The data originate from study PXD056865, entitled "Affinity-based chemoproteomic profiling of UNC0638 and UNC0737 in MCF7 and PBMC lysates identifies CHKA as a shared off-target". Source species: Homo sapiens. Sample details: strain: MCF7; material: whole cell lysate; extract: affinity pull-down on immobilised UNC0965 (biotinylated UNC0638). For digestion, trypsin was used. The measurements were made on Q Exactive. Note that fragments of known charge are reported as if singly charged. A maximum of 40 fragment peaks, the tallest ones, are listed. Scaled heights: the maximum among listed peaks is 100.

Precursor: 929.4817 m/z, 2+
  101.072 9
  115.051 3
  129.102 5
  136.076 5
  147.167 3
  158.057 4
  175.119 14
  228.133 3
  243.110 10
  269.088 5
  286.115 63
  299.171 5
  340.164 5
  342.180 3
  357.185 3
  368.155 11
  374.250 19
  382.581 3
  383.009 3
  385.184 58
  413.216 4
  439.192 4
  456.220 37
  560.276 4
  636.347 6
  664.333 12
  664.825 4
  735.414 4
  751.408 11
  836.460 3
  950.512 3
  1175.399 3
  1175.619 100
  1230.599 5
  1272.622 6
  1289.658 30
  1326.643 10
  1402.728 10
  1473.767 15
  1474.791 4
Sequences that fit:
1) (carb)-NQVALNPQNTVFDAKR [very likely, 85%]
Formula: C79H128N26O26 | Error: -0.2 ppm | Protein match: Heat shock 70 kDa protein 1A (HSPA1A, P0DMV8) | Protein positions: 57-72 | Measured neutral mass: 1856.949 Da | Order taken from the database: P7-Q8, F12-D13, A14-K15
Interpreted peaks: imm Q 101.072 | b1 158.057 | y1 175.119 | int QV 228.133 | int QN 243.110 | b2-NH3 269.088 | b2 286.115 | int QVA 299.171 | int NPQ 340.164 | a3 357.185 | b3-NH3 368.155 | y3 374.250 | b3 385.184 | b4-NH3 439.192 | b4 456.220 | y5 636.347 | y6 735.414 | y7 836.460 | y8 950.512 | y10 1175.619 | y11-NH3 1272.622 | y11 1289.658 | y12 1402.728 | y13 1473.767